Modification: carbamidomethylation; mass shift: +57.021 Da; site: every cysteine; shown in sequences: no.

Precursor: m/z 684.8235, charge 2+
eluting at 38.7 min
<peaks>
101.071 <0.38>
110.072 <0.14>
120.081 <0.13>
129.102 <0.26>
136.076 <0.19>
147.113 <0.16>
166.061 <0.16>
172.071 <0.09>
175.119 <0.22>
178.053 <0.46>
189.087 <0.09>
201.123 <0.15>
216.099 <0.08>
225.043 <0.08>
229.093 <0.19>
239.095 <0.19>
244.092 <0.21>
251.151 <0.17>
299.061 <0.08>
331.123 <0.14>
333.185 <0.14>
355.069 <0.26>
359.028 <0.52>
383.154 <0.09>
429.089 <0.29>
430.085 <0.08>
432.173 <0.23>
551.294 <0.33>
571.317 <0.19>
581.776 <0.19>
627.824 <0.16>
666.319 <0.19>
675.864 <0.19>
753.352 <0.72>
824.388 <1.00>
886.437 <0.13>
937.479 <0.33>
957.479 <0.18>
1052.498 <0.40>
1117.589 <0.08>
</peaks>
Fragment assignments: imm(Q) 101.071; imm(F) 120.081; y1 175.119; b2 189.087; int(SQ) 216.099; int(QD) 244.092; int(SQD) 331.123; y3 333.185; b4 432.173; y5 551.294; y11-18^2+ 581.776; y6 666.319; y7 753.352; y8 824.388; y9 937.479; y10 1052.498
Peptide: TSQDLASDFASAR
Confidence: 99%
Alternatives: none found
Modified residues: none
Elemental formula: C56H89N17O23
Backbone bonds with an ion: 9 of 12
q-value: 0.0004
Protein: ABC transporter substrate-binding protein (FRAAL1144, Q0RRL1)
Protein positions: 292-304
Observed mass: 1367.632 Da
Order taken from the database: T1-S2, F9-A10, S11-A12

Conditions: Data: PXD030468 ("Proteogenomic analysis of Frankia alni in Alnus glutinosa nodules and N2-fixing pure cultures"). Source species: Frankia alni. The sample: strain: ACN14a. Digestion: trypsin. Source instrument: Q Exactive HF.